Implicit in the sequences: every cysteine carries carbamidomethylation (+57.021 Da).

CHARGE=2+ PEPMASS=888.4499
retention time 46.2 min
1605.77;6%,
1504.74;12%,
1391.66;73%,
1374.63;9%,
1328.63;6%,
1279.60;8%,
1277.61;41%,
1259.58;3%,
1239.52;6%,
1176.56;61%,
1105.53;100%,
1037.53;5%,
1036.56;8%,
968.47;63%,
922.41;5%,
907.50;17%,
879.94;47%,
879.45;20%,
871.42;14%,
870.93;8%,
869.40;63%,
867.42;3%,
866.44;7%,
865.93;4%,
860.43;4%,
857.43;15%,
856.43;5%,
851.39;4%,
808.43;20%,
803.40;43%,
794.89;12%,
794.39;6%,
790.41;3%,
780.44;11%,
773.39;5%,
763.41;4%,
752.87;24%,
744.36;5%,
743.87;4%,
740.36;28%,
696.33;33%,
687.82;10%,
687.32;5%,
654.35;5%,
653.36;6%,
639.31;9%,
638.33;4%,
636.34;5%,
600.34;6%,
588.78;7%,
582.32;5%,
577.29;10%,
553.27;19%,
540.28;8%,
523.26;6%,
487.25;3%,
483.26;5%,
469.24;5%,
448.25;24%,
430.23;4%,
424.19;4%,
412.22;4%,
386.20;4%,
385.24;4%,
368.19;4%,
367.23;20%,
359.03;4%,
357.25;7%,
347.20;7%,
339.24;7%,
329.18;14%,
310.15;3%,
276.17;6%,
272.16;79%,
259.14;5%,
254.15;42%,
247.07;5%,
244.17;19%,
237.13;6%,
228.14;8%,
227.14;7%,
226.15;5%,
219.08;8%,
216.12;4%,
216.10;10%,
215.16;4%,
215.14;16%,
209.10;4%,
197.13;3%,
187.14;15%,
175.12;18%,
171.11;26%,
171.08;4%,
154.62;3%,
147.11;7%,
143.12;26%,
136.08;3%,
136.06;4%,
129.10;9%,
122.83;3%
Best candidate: GITINTAHVEYETATR [99%]
Modifications: none
Formula: C76H122N22O27
Monoisotopic mass: 1774.8850 Da
Precursor error: +0.2 ppm
Matched intensity: 82%
Bonds covered: 14 of 15
Assignments: Imm-Y at 136.08, a2+ at 143.12, b2+ at 171.11, y1+ at 175.12, internal IT-CO at 187.14, internal IT-H2O at 197.13, internal AH at 209.10, internal IT at 215.14, internal NT at 216.10, internal IN at 228.14, internal HV at 237.13, a3+ at 244.17, b3-H2O+ at 254.15, y2-NH3+ at 259.14, b3+ at 272.16, y2+ at 276.17, internal TAH at 310.15, internal TIN at 329.18, y3+ at 347.20, a4+ at 357.25, b4-H2O+ at 367.23, b4+ at 385.24, internal NTAH at 424.19, internal TINT at 430.23, y4+ at 448.25, y9++ at 553.27, y5+ at 577.29, b6-H2O+ at 582.32, y10++ at 588.78, b6+ at 600.34, y11++ at 639.31, b7-H2O+ at 653.36, b7-NH3+ at 654.35, y12-H2O++ at 687.32, y12-NH3++ at 687.82, y12++ at 696.33, y6+ at 740.36, y13-H2O++ at 743.87, y13-NH3++ at 744.36, y13++ at 752.87, b8-H2O+ at 790.41, y14-H2O++ at 794.39, y14-NH3++ at 794.89, y14++ at 803.40, b8+ at 808.43, y7-H2O+ at 851.39, y7+ at 869.40, p-H2O++ at 879.45, p-NH3++ at 879.94, b9+ at 907.50, y8+ at 968.47, y9+ at 1105.53, y10+ at 1176.56, y11+ at 1277.61, y12-NH3+ at 1374.63, y12+ at 1391.66, y13+ at 1504.74

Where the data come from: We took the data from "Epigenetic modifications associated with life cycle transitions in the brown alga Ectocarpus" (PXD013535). Sample source (organism): Ectocarpus siliculosus. Sample conditions: strain: Ec32; material: histones from isolated nuclei; extract: acid-extracted histones, SDS-PAGE gel band, protease digest. Digestion protease: trypsin. Run on Q Exactive HF-X, fragmented with HCD.